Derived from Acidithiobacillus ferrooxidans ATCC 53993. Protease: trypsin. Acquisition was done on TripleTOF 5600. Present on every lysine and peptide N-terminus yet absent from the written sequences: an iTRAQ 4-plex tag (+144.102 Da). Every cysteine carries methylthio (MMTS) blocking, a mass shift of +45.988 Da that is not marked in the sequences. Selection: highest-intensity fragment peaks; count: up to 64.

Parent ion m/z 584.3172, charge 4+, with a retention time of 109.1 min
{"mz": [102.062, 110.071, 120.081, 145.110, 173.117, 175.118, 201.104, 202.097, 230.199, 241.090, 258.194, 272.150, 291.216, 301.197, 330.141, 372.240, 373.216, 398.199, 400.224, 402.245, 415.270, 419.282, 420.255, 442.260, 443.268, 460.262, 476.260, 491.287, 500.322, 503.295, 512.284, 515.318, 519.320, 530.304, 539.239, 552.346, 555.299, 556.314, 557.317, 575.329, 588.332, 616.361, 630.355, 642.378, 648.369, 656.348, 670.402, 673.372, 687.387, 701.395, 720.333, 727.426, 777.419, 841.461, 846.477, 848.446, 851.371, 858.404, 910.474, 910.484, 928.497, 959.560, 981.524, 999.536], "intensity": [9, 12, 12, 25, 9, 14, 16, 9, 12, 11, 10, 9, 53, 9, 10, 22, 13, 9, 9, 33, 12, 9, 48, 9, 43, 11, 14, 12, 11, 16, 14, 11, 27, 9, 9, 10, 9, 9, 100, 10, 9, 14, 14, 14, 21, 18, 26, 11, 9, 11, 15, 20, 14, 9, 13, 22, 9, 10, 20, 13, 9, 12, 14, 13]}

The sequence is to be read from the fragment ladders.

From precursor m/z 584.3172 and charge 4+, the neutral mass comes to 2333.240 Da.

The y series is read from the C-terminus and starts from water plus a proton (19.018):
y1 291.216: +272.198 = K(+144.10)
y2 420.255: +129.039 = E
y3 519.320: +99.065 = V
y4 648.369: +129.049 = E
y5 777.419: +129.050 = E
y6 848.446: +71.027 = A
Gap between the last y ion and the whole peptide (MH+): 1485.80 = residues not identified by this step

b series, reading in from the N-terminus, initial value a proton (1.007):
b1 258.194: +257.187 = L/I with the terminal +144.10
b2 372.240: +114.046 = N
b3 443.268: +71.028 = A
b4 557.317: +114.049 = N
b5 670.402: +113.085 = L/I
b6 727.426: +57.024 = G
b7 841.461: +114.035 = N
b8 928.497: +87.036 = S
b9 999.536: +71.039 = A

Across the two ladders, b 999.536 to the complement of y 848.446: 487.27 = residues not identified by this step

Together the steps give LNANLGNSA<gap 487.27>AEEVEK, with each open stretch written as its mass. Any L could be I.

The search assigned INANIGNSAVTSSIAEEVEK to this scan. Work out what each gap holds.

VTSSI weighs 487.264, for the gap of 487.27.
The whole peptide comes to 2333.232 Da, against 2333.240 measured.

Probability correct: 99%
Peak labels:
cleaved tag 145.110
a1 230.199
b1 258.194
y1 291.216
GNSA internal 330.141
b2 372.240
y2-H2O 402.245
y2 420.255
b3 443.268
y3 519.320
b4 557.317
y4-H2O 630.355
y4 648.369
b5 670.402
b6 727.426
y5 777.419
b7 841.461
y6 848.446
b8-H2O 910.484
b8 928.497
b9-H2O 981.524
b9 999.536